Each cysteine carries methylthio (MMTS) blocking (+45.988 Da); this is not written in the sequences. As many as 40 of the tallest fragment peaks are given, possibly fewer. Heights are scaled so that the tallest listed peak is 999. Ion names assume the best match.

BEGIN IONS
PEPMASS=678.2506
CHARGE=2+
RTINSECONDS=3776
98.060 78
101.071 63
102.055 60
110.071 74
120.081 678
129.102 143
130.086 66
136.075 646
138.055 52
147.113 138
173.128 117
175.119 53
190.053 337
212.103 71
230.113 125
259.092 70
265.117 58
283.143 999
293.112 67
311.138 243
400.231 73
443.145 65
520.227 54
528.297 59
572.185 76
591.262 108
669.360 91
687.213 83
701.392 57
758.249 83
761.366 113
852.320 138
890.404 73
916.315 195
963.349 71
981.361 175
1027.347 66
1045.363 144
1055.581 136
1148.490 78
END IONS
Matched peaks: a(2) = 283.143; Imm-F = 120.081; Imm-Y = 136.075; b(2) = 311.138; y(8) = 916.315; y(9)-CH4SO = 981.361; y(9) = 1045.363; y(1)-H2O = 129.102; y(1) = 147.113; y(8)-CH4SO = 852.320; internal-GTA = 230.113; y(6) = 758.249; y(5) = 687.213; y(4) = 572.185; internal-GTA-H2O = 212.103; internal-YE = 293.112; y(9)-H2O = 1027.347; y(1)-NH3 = 130.086; y(3) = 443.145; Imm-E = 102.055; internal-YE-CO = 265.117
Candidate peptides: {"FYEGTADEM(ox)CK": "99%"}
PTMs: oxidation on M9; Formula: C56H82N12O21S3; Monoisotopic mass: 1354.4880 Da; Mass error: -1.0 ppm; Explained intensity: 71%; Bond coverage: 7 of 10; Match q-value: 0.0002; Observed mass: 1354.487 Da

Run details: Taxon: Homo sapiens. Sample conditions: strain: HEK293T; material: cells (anti-FLAG immunoprecipitate); time: 48 h after transfection. Protease for the digest: trypsin. The spectra come from Q Exactive, and fragmentation was by HCD.